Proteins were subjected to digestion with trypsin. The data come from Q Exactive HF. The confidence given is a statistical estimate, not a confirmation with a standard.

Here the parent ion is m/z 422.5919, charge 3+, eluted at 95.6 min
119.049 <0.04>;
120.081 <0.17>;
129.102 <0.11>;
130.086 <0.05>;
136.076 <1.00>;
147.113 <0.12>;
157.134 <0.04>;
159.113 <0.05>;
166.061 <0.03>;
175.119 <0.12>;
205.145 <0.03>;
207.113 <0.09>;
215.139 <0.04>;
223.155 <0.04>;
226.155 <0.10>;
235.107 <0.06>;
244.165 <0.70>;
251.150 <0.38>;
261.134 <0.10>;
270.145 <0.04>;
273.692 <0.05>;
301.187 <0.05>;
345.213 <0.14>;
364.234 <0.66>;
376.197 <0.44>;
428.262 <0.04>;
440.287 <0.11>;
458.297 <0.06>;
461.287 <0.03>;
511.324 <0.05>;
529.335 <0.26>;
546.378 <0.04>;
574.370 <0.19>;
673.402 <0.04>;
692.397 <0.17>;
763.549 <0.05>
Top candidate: IHIPIYALTPK (firm, 99%)
Mods: none; Mass error: -0.4 ppm; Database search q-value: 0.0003; Measured neutral mass: 1264.754 Da; Order not fixed by the main ion series: I1-H2
Annotation: {"147.11": "y1", "244.17": "y2", "345.21": "y3", "458.30": "y4", "529.34": "y5", "692.40": "y6", "251.15": "b2", "364.23": "b3", "461.29": "b4", "574.37": "b5", "129.10": "y1-H2O", "130.09": "y1-NH3", "226.16": "y2-H2O", "440.29": "y4-H2O", "511.32": "y5-H2O", "223.16": "a2", "546.38": "a5", "207.11": "int. YA-CO", "215.14": "int. LT", "235.11": "int. YA", "136.08": "immonium Y"}